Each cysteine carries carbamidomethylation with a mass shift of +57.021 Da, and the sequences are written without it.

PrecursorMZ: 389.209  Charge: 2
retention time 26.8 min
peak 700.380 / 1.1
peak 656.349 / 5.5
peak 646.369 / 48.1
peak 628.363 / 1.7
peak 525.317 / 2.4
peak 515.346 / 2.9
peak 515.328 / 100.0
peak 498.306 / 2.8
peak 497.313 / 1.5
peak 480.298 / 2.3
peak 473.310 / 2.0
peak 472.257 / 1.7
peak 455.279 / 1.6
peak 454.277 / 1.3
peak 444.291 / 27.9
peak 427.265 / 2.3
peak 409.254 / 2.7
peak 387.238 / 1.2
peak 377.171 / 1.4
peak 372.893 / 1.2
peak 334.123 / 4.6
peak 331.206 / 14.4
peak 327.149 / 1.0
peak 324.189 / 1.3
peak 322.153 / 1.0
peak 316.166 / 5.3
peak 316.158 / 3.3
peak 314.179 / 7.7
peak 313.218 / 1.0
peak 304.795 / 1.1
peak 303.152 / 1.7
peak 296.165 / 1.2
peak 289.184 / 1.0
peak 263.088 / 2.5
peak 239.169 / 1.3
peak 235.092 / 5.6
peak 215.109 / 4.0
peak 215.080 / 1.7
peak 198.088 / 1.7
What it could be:
  MMALVGR (prob. 0.98)
Modified residues: none
Monoisotopic mass: 776.4037 Da
Bonds covered: 4 of 6
From protein: Large ribosomal subunit protein uL1 (rplA, B8H0P3)
Position in protein: 118-124
Organism: Caulobacter vibrioides
Neutral mass: 776.403 Da
Termini: one end was not made by the enzyme
Marked peaks:
y3+ 331.206
y4+ 444.291
y5+ 515.328
y6+ 646.369
b2+ 263.088
b3+ 334.123
y3-NH3+ 314.179
y4-NH3+ 427.265
y5-NH3+ 498.306
a2+ 235.092
int. MAL 316.166

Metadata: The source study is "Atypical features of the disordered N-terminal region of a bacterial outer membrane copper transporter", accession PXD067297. Sample source (organism): Caulobacter vibrioides NA1000. Conditions of this sample: strain: NA1000; medium: PYE. Enzyme: trypsin. Analysis was carried out on timsTOF Pro.